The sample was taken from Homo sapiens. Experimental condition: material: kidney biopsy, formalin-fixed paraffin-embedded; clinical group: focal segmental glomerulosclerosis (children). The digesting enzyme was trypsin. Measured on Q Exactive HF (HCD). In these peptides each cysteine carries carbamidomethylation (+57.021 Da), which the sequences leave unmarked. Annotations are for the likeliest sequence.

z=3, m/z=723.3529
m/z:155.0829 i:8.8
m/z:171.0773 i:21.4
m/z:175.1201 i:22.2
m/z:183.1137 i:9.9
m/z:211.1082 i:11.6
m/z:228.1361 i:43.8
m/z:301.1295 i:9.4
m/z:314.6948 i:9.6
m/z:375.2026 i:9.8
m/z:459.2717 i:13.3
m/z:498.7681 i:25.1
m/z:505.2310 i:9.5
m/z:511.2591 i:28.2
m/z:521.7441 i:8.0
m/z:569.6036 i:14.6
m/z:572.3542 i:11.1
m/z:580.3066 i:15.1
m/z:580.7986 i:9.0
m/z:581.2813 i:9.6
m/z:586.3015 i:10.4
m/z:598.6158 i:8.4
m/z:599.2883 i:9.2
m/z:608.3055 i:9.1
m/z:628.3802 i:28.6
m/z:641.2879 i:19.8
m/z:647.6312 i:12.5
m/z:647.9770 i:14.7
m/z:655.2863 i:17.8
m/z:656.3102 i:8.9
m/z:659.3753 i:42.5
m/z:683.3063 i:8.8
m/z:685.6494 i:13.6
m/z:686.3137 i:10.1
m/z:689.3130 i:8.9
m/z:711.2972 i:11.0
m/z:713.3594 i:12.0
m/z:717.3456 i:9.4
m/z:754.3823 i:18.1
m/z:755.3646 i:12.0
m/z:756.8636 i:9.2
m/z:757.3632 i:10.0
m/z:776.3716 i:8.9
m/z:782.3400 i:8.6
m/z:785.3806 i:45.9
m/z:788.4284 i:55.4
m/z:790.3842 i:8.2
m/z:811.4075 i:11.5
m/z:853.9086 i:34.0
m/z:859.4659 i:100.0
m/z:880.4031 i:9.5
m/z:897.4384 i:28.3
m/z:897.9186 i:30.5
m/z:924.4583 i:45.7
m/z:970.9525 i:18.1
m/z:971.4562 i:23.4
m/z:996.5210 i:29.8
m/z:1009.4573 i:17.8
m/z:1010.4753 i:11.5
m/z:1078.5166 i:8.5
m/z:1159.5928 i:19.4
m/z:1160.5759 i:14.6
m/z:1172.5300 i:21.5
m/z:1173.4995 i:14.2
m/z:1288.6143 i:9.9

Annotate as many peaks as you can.
859.4659 = y8; 788.4284 = y7; 785.3806 = y14++; 228.1361 = b2; 659.3753 = y6; 853.9086 = y15++; 996.5210 = y9; 498.7681 = y9++; 971.4562 = y17++ iso1; 175.1201 = y1; 1172.5300 = b10; 1159.5928 = y10; 970.9525 = y17++; 655.2863 = b11++; 1009.4573 = b9; 580.3066 = y10++; 459.2717 = y4; 713.3594 = y12++; 211.1082 = b2-NH3; 572.3542 = y5; 757.3632 = y13++ iso1; 1288.6143 = y11; 375.2026 = b3; 581.2813 = b5-H2O; 880.4031 = b8; 505.2310 = b9++; 717.3456 = p-H2O+++; 301.1295 = int YH; 599.2883 = b5; 756.8636 = y13++; 656.3102 = b6; 776.3716 = y14-H2O++; 598.6158 = y16+++

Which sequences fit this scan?
LNFSHGSHEYHAESIANVR (prob. 0.99)